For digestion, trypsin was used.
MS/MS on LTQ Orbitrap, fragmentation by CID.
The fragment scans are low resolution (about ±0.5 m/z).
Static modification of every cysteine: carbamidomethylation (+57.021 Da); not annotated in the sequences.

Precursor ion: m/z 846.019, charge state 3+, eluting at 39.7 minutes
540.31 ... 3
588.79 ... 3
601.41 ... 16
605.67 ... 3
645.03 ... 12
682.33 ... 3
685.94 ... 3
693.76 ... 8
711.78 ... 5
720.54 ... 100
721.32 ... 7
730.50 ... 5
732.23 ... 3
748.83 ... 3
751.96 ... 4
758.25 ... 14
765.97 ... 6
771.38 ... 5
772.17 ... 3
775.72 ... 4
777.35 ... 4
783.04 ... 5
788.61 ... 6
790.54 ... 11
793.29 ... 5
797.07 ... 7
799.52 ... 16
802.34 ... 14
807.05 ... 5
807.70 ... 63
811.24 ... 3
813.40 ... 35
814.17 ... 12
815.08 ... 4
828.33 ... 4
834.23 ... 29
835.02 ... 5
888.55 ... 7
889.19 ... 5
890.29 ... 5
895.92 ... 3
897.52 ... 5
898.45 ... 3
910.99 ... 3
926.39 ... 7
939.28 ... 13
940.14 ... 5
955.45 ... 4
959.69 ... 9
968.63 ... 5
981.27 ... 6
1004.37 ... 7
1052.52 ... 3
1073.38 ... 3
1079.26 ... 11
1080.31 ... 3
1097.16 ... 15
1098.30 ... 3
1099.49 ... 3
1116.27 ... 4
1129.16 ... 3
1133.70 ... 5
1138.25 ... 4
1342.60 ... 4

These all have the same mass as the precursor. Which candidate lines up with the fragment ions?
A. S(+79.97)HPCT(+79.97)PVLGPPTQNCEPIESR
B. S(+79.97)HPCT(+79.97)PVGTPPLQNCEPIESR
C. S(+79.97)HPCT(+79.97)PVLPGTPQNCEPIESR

The answer is B.

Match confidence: 0.95
Marked peaks: y12^2 (720.54), prec-H3PO4^3 (813.40), y14^2 (799.52), y5 (601.41), b9 (1097.16), b13-NH3^2 or b13-H2O^2 (758.25), b7 (939.28), b5-H3PO4 (645.03), y20^3 or y14-H2O^2 (790.54), b9-H2O (1079.26), b16-H2O^2 or b16-NH3^2 (959.69), b12-H2O^2 (693.76), y8 (1004.37), y7 (890.29), b7+i (940.14), y16^2 (897.52), y11 (1342.60), b9+i (1098.30), b18^2 (1073.38), b9-H2O+i (1080.31)